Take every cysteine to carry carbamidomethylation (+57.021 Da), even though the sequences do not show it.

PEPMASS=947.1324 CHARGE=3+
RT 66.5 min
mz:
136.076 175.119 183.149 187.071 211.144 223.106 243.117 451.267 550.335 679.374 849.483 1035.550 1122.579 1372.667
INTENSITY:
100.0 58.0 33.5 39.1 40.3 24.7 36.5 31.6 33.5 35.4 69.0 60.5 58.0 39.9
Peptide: GSGEPAAVCEISPLVSYSGEGLEVYLR
Probability correct: 0.90
Other possibilities: none in contention
Mods: only the fixed ones
Molecular formula: C124H195N31O43S
Calculated monoisotopic mass: 2838.3746 Da
Precursor mass error: +0.3 ppm
Cleavages seen: 8 of 26
Source protein: UDP-N-acetylhexosamine pyrophosphorylase-like protein 1 (UAP1L1, A0A3Q2GW03)
Location: 458-484
Order taken from the database: G1-V15, S16-Y17, G19-E20, G21-L22, Y25-L26
Matched peaks: 136.076 immonium Y | 175.119 y1 | 183.149 internal-PL-CO | 187.071 internal-GE | 211.144 internal-PL | 451.267 y3 | 550.335 y4 | 679.374 y5 | 849.483 y7 | 1035.550 y9 | 1122.579 y10 | 1372.667 y12

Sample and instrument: Sample from Equus caballus. Sample details: material: synovial fluid; health: osteoarthritis; extract: ProteoMiner low-abundance protein enrichment, on-bead tryptic digest. Peptides were generated by digestion with trypsin. The experiment used Q Exactive as its mass spectrometer.